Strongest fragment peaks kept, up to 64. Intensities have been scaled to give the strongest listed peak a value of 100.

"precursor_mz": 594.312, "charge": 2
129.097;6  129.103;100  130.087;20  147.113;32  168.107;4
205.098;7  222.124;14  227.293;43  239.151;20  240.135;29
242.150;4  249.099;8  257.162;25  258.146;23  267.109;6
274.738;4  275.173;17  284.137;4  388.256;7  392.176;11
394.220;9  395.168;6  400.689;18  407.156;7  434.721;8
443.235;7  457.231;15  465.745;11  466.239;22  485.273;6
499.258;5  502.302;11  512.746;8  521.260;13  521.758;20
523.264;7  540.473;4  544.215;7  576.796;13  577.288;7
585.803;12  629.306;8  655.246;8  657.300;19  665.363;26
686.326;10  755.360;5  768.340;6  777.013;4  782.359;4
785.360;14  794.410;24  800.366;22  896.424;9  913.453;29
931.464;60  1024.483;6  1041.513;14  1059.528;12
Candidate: KQHEYNLQK
Confidence: 99%
Modifications: none
Chemical formula: C52H82N16O16
Theoretical neutral mass: 1186.6095 Da
Backbone bonds with an ion: 8 of 8
Protein: At2g45860 (At2g45860, O80833)
Fragment annotation:
147.113 y1 +K
275.173 y2 +Q
388.256 y3 +L
502.302 y4 +N
665.363 y5 +Y
794.410 y6 +E
931.464 y7 +H
466.239 y7²⁺
1059.528 y8 +Q
257.162 b2 +KQ
394.220 b3 +H
523.264 b4 +E
686.326 b5 +Y
800.366 b6 +N
400.689 b6²⁺
913.453 b7 +L
457.231 b7²⁺
1041.513 b8 +Q
521.260 b8²⁺
129.103 y1-H2O
130.087 y1-NH3
258.146 y2-NH3
485.273 y4-NH3
521.758 y8-NH3²⁺
239.151 b2-H2O
240.135 b2-NH3
782.359 b6-H2O
392.176 b6-NH3²⁺
896.424 b7-NH3
1024.483 b8-NH3
512.746 b8-NH3²⁺
585.803 prec-NH3²⁺
242.150 internal LQ
249.099 internal HE-H2O
267.109 internal HE
395.168 internal QHE
407.156 internal EYN
544.215 internal HEYN

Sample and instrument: Source species: Arabidopsis thaliana. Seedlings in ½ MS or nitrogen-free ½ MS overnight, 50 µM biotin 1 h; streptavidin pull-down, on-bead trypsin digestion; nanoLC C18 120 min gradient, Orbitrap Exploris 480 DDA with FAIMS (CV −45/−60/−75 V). The sample: strain: Col-0; material: seedlings, 7-day-old; extract: streptavidin pull-down of biotinylated proteins, on-bead trypsin digest. Proteins were proteolysed with trypsin. Note that the data were acquired on Orbitrap Exploris 480 with HCD fragmentation.